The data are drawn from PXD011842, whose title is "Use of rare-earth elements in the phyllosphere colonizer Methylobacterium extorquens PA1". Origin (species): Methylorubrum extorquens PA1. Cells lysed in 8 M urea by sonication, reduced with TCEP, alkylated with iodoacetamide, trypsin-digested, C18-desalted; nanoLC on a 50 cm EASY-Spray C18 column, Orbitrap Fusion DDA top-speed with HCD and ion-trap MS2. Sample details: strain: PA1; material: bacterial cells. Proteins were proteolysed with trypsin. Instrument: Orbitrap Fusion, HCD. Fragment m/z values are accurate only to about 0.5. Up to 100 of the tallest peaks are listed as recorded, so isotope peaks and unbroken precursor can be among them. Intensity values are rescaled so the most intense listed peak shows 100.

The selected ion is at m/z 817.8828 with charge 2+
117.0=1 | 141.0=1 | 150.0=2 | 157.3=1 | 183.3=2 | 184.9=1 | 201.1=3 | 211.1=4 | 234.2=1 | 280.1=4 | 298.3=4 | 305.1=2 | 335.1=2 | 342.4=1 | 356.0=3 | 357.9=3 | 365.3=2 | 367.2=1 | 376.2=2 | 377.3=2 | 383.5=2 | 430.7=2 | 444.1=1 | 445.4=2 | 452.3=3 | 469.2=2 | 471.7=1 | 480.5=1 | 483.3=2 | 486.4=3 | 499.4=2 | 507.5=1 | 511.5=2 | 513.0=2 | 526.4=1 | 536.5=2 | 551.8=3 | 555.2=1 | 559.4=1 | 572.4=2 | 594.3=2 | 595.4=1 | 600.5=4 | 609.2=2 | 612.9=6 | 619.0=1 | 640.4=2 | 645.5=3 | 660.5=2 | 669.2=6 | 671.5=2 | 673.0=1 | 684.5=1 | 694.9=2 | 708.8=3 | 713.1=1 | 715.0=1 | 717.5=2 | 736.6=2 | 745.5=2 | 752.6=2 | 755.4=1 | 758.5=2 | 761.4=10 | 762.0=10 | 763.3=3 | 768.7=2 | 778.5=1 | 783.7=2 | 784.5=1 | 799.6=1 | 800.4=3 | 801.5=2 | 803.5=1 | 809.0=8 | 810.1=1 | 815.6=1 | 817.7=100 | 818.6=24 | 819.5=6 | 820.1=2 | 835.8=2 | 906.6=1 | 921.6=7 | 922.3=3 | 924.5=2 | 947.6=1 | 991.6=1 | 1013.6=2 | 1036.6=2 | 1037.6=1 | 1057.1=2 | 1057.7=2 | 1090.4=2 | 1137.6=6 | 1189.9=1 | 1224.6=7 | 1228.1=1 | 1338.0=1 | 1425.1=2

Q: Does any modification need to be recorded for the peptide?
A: Yes. Present: carbamidomethylation on C14.

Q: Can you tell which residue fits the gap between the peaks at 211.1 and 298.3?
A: Observed 87.2, residue mass 87.0, matched to serine (S).

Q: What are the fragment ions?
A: 600.5 (y5), 921.6 (y8), 1036.6 (y9), 1137.6 (y10), 1224.6 (y11), 612.9 (y11^2+), 713.1 (y13^2+), 761.4 (y14^2+), 211.1 (b2), 298.3 (b3), 745.5 (y6-H2O), 480.5 (b5-H2O), 183.3 (a2), 809.0 (p-H2O^2+), 1037.6 (y9 13C)

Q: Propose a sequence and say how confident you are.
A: IPSISTDSAYAGHC(+57.02)R
Estimated confidence: 99%
Alternatives: -

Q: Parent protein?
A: Peptidase (TK0001_5385, A0A2N9AXB6), residues 29 to 43.

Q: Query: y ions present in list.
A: y5, y8, y9, y10, y11, y13 and y14.